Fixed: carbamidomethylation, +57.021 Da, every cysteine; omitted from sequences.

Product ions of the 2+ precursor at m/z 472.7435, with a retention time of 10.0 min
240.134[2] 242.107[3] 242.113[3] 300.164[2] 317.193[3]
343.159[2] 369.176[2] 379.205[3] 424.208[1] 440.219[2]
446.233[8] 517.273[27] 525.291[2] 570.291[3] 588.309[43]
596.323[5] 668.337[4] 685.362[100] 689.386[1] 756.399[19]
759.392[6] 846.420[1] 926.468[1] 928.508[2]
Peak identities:
240.134,internal-APA
242.113,b3-H2O
300.164,y3-NH3
317.193,y3
343.159,internal-AAEA
369.176,internal-PAAE
446.233,y4
517.273,y5
588.309,y6
668.337,y7-NH3
685.362,y7
756.399,y8
Match: STAPAAEAAR
ID confidence: 99%
Molecular formula: C38H65N13O15; Error: +0.1 ppm; Cleavages seen: 6 of 9; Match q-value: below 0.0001; Source protein: Peptide chain release factor 3 (prfC, A0A0H3C769)

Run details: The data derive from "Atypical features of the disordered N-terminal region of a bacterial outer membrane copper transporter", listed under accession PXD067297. The biological material was derived from Caulobacter vibrioides NA1000. Digestion: trypsin. Tandem mass spectra were obtained on timsTOF Pro.